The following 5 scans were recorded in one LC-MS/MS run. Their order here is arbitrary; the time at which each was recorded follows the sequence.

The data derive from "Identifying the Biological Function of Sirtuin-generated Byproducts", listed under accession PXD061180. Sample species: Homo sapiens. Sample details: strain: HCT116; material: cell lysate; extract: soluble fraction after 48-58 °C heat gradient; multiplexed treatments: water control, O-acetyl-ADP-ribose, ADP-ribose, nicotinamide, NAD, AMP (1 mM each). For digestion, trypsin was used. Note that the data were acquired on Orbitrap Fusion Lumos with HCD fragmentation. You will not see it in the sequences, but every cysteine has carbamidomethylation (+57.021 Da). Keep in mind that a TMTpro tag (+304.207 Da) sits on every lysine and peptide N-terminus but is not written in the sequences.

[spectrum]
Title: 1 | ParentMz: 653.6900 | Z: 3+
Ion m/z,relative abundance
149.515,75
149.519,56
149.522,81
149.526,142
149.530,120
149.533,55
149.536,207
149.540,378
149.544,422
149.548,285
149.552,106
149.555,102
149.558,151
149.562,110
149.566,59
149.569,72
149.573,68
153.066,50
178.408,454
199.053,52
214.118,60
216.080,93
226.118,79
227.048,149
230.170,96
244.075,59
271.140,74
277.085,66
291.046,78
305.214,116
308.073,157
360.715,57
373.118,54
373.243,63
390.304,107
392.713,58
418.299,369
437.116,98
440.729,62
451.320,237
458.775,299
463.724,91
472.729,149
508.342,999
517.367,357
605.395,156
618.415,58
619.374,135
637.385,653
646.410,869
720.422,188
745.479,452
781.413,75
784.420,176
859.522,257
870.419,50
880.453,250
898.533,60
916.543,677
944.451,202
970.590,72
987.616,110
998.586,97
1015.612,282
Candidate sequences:
- IVEVNGVCM(+15.99)EGK (99%)
Annotation: y_1 at 451.320, y_2 at 508.342, y_3 at 637.385, y_4 at 784.420, y_4++ at 392.713, y_5 at 944.451, y_5++ at 472.729, b_1 at 418.299, b_2 at 517.367, b_3 at 646.410, b_4 at 745.479, b_5 at 859.522, b_6 at 916.543, b_7 at 1015.612, y_3-H2O at 619.374, y_4-CH4SO at 720.422, y_4-CH4SO++ at 360.715, y_5-CH4SO at 880.453, y_5-CH4SO++ at 440.729, y_5-H2O++ at 463.724, b_6-H2O at 898.533, b_7-NH3 at 998.586, a_1 at 390.304, a_3 at 618.415, a_7 at 987.616, internal-VN at 214.118, internal-VNG at 271.140, internal-M(+15.99)E at 277.085, internal-CM(+15.99) at 308.073, internal-CM(+15.99)E at 437.116, cleaved tag at 305.214
Elution time: 35.4 minutes

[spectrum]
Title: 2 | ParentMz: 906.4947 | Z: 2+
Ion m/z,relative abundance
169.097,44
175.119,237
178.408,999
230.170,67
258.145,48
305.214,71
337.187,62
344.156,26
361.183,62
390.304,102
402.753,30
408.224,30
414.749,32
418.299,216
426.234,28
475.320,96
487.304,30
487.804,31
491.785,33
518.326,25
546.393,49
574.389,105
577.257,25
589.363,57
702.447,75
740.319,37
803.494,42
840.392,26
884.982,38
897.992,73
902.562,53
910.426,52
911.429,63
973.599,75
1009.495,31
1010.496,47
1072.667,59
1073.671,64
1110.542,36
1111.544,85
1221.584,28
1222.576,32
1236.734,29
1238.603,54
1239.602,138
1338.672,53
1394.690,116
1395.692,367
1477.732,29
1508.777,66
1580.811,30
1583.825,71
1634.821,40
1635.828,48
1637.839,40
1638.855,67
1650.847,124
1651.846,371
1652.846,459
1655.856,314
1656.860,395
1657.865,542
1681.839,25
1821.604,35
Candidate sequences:
- LGVQTVAVYSEADR (99%)
Annotation: y_1 at 175.119, y_3 at 361.183, y_5 at 577.257, y_6 at 740.319, y_8 at 910.426, y_9 at 1009.495, y_10 at 1110.542, y_11 at 1238.603, y_13 at 1394.690, b_1 at 418.299, b_2 at 475.320, b_3 at 574.389, b_4 at 702.447, b_5 at 803.494, b_6 at 902.562, b_7 at 973.599, b_8 at 1072.667, y_3-NH3 at 344.156, y_11-NH3 at 1221.584, a_1 at 390.304, a_3 at 546.393, cleaved tag at 305.214, b_8 isotope at 1073.671
Elution time: 43.4 minutes

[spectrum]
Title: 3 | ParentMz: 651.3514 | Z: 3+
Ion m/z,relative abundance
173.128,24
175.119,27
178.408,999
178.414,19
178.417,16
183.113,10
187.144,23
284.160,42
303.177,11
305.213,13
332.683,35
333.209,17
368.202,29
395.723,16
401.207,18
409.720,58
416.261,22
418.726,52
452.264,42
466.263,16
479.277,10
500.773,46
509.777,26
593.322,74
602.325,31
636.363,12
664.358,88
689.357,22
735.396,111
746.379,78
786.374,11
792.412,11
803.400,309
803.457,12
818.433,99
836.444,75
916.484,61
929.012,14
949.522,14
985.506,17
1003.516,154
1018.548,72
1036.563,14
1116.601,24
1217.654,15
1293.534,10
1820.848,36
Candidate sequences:
- SSNAATISIGGSGELQR (99%)
Annotation: y_1 at 175.119, y_2 at 303.177, y_3 at 416.261, y_5 at 602.325, y_6 at 689.357, y_7 at 746.379, y_8 at 803.400, y_9 at 916.484, y_10 at 1003.516, y_11 at 1116.601, y_12 at 1217.654, b_2 at 479.277, b_3 at 593.322, b_4 at 664.358, b_5 at 735.396, b_6 at 836.444, b_7 at 949.522, b_8 at 1036.563, y_8-NH3 at 786.374, y_10-H2O at 985.506, b_6-H2O at 818.433, b_8-H2O at 1018.548, a_4 at 636.363, cleaved tag at 305.213
Elution time: 25.4 minutes

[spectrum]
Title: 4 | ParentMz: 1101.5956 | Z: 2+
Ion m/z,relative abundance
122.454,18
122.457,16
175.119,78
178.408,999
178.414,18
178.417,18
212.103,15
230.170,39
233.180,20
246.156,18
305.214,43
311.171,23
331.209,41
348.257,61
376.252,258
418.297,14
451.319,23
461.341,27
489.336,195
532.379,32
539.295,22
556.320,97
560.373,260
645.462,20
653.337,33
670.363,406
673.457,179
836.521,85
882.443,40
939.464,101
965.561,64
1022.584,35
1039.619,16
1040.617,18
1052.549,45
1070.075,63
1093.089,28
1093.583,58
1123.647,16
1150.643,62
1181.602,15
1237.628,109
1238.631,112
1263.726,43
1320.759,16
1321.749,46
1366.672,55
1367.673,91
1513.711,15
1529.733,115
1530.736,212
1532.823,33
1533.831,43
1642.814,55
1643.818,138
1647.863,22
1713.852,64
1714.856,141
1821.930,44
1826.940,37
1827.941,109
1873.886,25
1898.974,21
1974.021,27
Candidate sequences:
- ALAIYEGQLGPDNPNVAR (99%)
Annotation: y_1 at 175.119, y_2 at 246.156, y_5 at 556.320, y_6 at 670.363, y_8 at 882.443, y_9 at 939.464, y_10 at 1052.549, y_12 at 1237.628, y_13 at 1366.672, y_14 at 1529.733, y_15 at 1642.814, y_16 at 1713.852, y_17 at 1826.940, b_1 at 376.252, b_2 at 489.336, b_3 at 560.373, b_4 at 673.457, b_5 at 836.521, b_6 at 965.561, b_7 at 1022.584, b_8 at 1150.643, b_9 at 1263.726, b_10 at 1320.759, b_12 at 1532.823, y_5-NH3 at 539.295, y_6-NH3 at 653.337, a_1 at 348.257, a_2 at 461.341, a_3 at 532.379, a_4 at 645.462, p-NH3++ at 1093.089, internal-NP at 212.103, internal-PNV at 311.171, cleaved tag at 305.214, p-NH3++ isotope at 1093.583, y_12 isotope at 1238.631, y_13 isotope at 1367.673, y_14 isotope at 1530.736, b_12 isotope at 1533.831
Elution time: 53.8 minutes

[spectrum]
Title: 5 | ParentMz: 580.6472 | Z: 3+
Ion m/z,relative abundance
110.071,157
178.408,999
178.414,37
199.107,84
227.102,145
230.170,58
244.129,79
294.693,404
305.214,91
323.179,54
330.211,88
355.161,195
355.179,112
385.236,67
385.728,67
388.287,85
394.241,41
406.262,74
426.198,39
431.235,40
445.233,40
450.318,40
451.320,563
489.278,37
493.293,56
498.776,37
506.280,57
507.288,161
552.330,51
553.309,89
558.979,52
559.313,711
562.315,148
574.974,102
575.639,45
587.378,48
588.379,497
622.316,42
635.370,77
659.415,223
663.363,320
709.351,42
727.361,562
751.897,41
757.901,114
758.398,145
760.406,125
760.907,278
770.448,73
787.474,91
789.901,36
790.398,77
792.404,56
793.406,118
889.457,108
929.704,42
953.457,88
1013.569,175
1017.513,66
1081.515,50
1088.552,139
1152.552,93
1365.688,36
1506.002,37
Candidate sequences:
- TSSM(+15.99)PEQAHK (99%)
Annotation: y_1 at 451.320, y_2 at 588.379, y_2++ at 294.693, y_3 at 659.415, y_3++ at 330.211, y_4 at 787.474, y_4++ at 394.241, y_6 at 1013.569, y_6++ at 507.288, b_1 at 406.262, b_2 at 493.293, b_4 at 727.361, b_6 at 953.457, b_7 at 1081.515, b_8 at 1152.552, y_4-NH3 at 770.448, y_4-NH3++ at 385.728, y_6-NH3++ at 498.776, b_3-H2O at 562.315, b_4-CH4SO at 663.363, b_4-H2O at 709.351, b_6-CH4SO at 889.457, b_7-CH4SO at 1017.513, b_8-CH4SO at 1088.552, a_3 at 552.330, p-CH4SO+++ at 559.313, p-NH3+++ at 574.974, internal-PE-CO at 199.107, internal-PE at 227.102, internal-PEQ at 355.161, internal-PEQA at 426.198, imm H at 110.071, cleaved tag at 305.214
Elution time: 9.3 minutes